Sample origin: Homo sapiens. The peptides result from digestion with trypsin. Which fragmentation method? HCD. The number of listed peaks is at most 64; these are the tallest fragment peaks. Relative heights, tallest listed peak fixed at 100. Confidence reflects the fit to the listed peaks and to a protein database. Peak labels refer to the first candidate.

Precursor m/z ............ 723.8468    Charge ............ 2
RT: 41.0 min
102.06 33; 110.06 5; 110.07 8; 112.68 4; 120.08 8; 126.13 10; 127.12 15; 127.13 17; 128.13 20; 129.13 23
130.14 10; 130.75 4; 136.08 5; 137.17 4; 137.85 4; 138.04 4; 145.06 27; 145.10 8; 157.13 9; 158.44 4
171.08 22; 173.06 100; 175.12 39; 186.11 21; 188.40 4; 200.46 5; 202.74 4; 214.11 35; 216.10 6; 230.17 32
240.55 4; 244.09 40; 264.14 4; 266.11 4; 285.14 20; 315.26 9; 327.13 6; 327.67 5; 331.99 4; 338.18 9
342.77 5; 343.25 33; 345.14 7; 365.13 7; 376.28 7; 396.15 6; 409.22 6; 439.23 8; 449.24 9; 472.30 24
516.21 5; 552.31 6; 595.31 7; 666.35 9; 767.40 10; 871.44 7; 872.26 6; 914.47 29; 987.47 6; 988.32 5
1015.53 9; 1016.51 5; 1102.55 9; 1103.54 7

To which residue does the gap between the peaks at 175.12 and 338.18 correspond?
The match is tyrosine (Y): gap 163.06, residue mass 163.06.

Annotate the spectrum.
173.06: b1
244.09: b2
175.12: y1
102.06: immonium E
914.47: y7
145.06: a1
767.40: y6
666.35: y5
338.18: y2
1102.55: y9
1015.53: y8
439.23: y3
120.08: immonium F
345.14: b3
552.31: y4
327.13: b3-H2O
216.10: a2
136.08: immonium Y

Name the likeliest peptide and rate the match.
(carb)-EATSTFTNITYR [0.99]